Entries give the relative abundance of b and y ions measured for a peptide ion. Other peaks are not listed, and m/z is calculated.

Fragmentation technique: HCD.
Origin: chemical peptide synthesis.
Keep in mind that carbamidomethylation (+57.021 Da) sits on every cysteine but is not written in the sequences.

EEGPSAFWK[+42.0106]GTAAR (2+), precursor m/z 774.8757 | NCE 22
(175.119 10) y1
(246.156 8) y2
(259.092 4) b2
(316.114 1) b3
(317.193 15) y3
(418.241 8) y4
(475.262 60) y5
(500.199 3) b5
(571.236 13) b6
(617.322 45) y11++
(645.368 37) y6
(645.833 100) y12++
(710.354 5) y13++
(718.304 11) b7
(831.447 79) y7
(904.384 6) b8
(978.516 96) y8
(1049.553 25) y9
(1074.489 12) b9
(1131.510 1) b10
(1136.585 7) y10
(1232.558 4) b11
(1233.637 7) y11
(1290.659 12) y12
(1303.595 2) b12
(1374.632 1) b13

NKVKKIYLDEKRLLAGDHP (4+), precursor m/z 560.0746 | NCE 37
(116.071 100) y1
(243.145 23) b2
(253.130 16) y2
(299.705 5) b5++
(342.214 27) b3
(356.247 6) b6++
(379.212 6) y10+++
(437.779 6) b7++
(503.793 14) y9++
(509.604 5) y13+++
(568.315 32) y10++
(589.997 5) y15+++
(598.404 7) b5
(625.828 20) y11++
(632.695 8) y16+++
(662.390 10) b17+++
(665.718 5) y17+++
(682.370 25) y12++
(708.076 6) b18+++
(708.416 9) y18+++
(711.488 5) b6
(763.902 32) y13++
(820.444 16) y14++
(884.491 16) y15++
(993.081 12) b17++

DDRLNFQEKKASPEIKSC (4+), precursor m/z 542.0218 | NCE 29
(179.048 35) y1
(266.081 15) y2
(307.648 5) b5++
(367.181 100) y6++
(381.182 10) b6++
(394.175 20) y3
(468.910 5) y12+++
(478.244 10) b12+++
(500.246 10) b4
(507.260 35) y4
(517.933 10) y13+++
(553.609 15) b14+++
(574.311 10) y10++
(614.289 35) b5
(636.302 15) y5
(638.832 20) y11++
(663.013 5) b17+++
(673.347 5) b11++
(702.861 5) y12++
(716.863 25) b12++
(733.355 15) y6
(761.358 10) b6

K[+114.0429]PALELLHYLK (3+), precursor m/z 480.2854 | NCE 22
(147.113 28) y1
(260.197 12) y2
(280.663 38) y4++
(327.184 7) b5++
(337.205 28) y5++
(340.198 18) b2
(383.727 16) b6++
(393.747 30) y6++
(411.235 12) b3
(423.260 32) y3
(440.269 12) b7++
(508.798 30) b8++
(514.811 8) y8++
(524.319 22) b4
(550.329 26) y9++
(560.319 95) y4
(590.330 49) b9++
(598.856 100) y10++
(646.872 82) b10++
(653.362 79) b5
(673.403 56) y5
(766.446 66) b6
(786.487 19) y6
(879.530 21) b7

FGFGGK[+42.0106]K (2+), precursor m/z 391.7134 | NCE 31
(147.113 19) y1
(205.097 35) b2
(289.668 4) y5++
(317.218 25) y2
(352.166 1) b3
(374.240 17) y3
(431.261 81) y4
(578.330 49) y5
(635.351 100) y6

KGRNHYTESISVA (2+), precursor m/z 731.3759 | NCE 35
(189.123 15) y2
(276.155 5) y3
(342.225 3) b3
(378.699 9) b6++
(429.222 15) b7++
(456.268 4) b4
(493.744 41) b8++
(537.260 100) b9++
(593.327 18) b5
(593.802 35) b10++
(605.314 3) y6
(637.318 60) b11++
(686.852 14) b12++
(756.390 14) b6
(857.438 3) b7
(986.480 8) b8
(1073.512 7) b9
(1186.596 5) b10
(1273.628 2) b11
(1333.650 4) y12

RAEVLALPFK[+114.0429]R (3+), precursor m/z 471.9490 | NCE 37
(175.119 10) y1
(285.174 1) b5++
(331.193 18) y4++
(357.188 8) b3
(417.257 8) y2
(456.257 25) b4
(564.325 21) y3
(569.341 40) b5
(640.378 76) b6
(661.378 100) y4
(753.462 8) b7
(774.462 5) y5
(845.499 5) y6

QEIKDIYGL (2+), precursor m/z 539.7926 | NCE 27
(132.102 61) y1
(189.123 100) y2
(258.108 15) b2
(352.187 28) y3
(371.193 6) b3
(411.242 2) y7++
(474.245 10) b8++
(499.287 2) b4
(614.314 5) b5
(708.393 26) y6
(727.398 14) b6
(821.477 30) y7
(890.462 12) b7
(947.483 7) b8
(950.519 8) y8

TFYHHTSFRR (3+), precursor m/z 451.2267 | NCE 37
(175.119 92) y1
(249.123 22) b2
(275.126 32) b4++
(331.220 2) y2
(333.688 19) y5++
(402.217 100) y6++
(470.747 88) y7++
(478.288 5) y3
(552.278 84) y8++
(565.320 15) y4
(625.812 20) y9++
(666.368 28) y5
(803.427 22) y6

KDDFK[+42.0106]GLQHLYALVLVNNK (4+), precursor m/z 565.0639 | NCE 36
(147.113 6) y1
(226.115 5) b5+++
(244.129 14) b2
(261.156 26) y2
(294.179 6) y5++
(359.156 3) b3
(375.199 52) y3
(474.267 82) y4
(556.280 87) b9++
(587.351 94) y5
(612.822 80) b10++
(676.330 5) b5
(686.420 19) y6
(694.354 60) b11++
(729.872 100) b12++
(786.414 24) b13++
(846.436 12) b7
(974.494 30) b8
(1111.553 6) b9

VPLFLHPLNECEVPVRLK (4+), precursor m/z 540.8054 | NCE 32
(147.113 5) y1
(197.128 7) b2
(306.713 28) y5++
(310.213 2) b3
(356.247 3) y6++
(416.298 2) y3
(485.266 2) y12+++
(500.784 1) y8++
(515.366 4) y4
(580.827 9) b10++
(612.419 100) y5
(617.670 4) y15+++
(622.327 3) y10++
(655.364 6) y16+++
(660.842 5) b11++
(678.869 1) y11++
(687.715 9) y17+++
(707.424 3) b6
(711.488 6) y6
(725.363 7) b12++
(727.395 11) y12++
(795.925 4) y13++
(840.530 3) y7
(852.467 2) y14++
(926.001 4) y15++
(982.543 2) y16++
(1000.561 1) y8
(1160.646 1) b10